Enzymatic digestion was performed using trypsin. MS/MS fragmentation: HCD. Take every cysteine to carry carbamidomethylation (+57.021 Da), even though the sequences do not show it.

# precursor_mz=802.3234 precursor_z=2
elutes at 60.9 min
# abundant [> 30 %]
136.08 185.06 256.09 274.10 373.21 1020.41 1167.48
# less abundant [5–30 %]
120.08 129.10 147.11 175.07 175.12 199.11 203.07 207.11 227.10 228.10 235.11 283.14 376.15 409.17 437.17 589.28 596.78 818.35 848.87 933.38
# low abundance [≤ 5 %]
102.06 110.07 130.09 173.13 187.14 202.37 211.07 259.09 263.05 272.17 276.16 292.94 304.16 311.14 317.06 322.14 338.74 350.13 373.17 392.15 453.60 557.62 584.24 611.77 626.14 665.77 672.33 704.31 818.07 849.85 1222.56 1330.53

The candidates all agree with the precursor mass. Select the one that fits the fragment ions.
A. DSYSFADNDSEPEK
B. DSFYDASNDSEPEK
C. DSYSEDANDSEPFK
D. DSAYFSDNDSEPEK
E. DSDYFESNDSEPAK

D, which is DSAYFSDNDSEPEK.

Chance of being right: 0.99
Assignments: imm. E 102.06; imm. F 120.08; y1-H2O 129.10; y1-NH3 130.09; imm. Y 136.08; y1 147.11; a2 175.07; b2-H2O 185.06; internal EP-CO 199.11; b2 203.07; internal AY-CO 207.11; internal EP 227.10; internal AY 235.11; b3-H2O 256.09; b3 274.10; y2 276.16; internal YF-CO 283.14; internal YF 311.14; internal SAY 322.14; internal FSD 350.13; y3 373.21; a4 409.17; b4 437.17; b5 584.24; y5 589.28; y11²⁺ 665.77; y6 704.31; y7 818.35; y8 933.38; y9 1020.41; y10 1167.48; y11 1330.53